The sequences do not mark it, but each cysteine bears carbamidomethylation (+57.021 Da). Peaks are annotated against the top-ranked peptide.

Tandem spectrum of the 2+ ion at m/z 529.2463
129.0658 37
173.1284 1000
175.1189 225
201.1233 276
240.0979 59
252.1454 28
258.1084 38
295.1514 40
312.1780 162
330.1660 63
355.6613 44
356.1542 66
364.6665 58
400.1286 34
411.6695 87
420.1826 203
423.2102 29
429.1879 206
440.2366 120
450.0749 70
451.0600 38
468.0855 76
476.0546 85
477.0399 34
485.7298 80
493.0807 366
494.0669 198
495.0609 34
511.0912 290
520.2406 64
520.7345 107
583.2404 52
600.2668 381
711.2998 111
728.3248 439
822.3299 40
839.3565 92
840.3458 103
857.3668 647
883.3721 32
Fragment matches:
- 173.1284: a2+
- 175.1189: y1+
- 201.1233: b2+
- 240.0979: EQ-H2O internal
- 258.1084: EQ internal
- 295.1514: y2-NH3+
- 312.1780: y2+
- 330.1660: b3+
- 356.1542: y5-NH3++
- 364.6665: y5++
- 420.1826: y6-H2O++
- 423.2102: y3-NH3+
- 429.1879: y6++
- 440.2366: y3+
- 485.7298: y7++
- 520.2406: precursor-H2O++
- 520.7345: precursor-NH3++
- 583.2404: y4-NH3+
- 600.2668: y4+
- 711.2998: y5-NH3+
- 728.3248: y5+
- 839.3565: y6-H2O+
- 840.3458: y6-NH3+
- 857.3668: y6+
- 883.3721: b7+
What it could be: {"SLEQCQHR": "high"}
PTMs: only the fixed ones; Elemental formula: C41H68N16O15S; Theoretical neutral mass: 1056.4771 Da; Mass error: +0.9 ppm; Explained intensity: 76%; Backbone bonds with an ion: 7 of 7; Protein: CD5 antigen-like (CD5L, O43866); Residues: 321-328; Taxon: Homo sapiens; Observed mass: 1056.478 Da; Cleavage: one end was not made by the enzyme; Residues whose order the peaks leave open: none

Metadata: Sample origin: Homo sapiens. Recorded for this sample: material: blood plasma IgG; clinical group: healthy control. Proteins were cut into peptides with trypsin. Instrument = Orbitrap Fusion Lumos; fragmentation = HCD.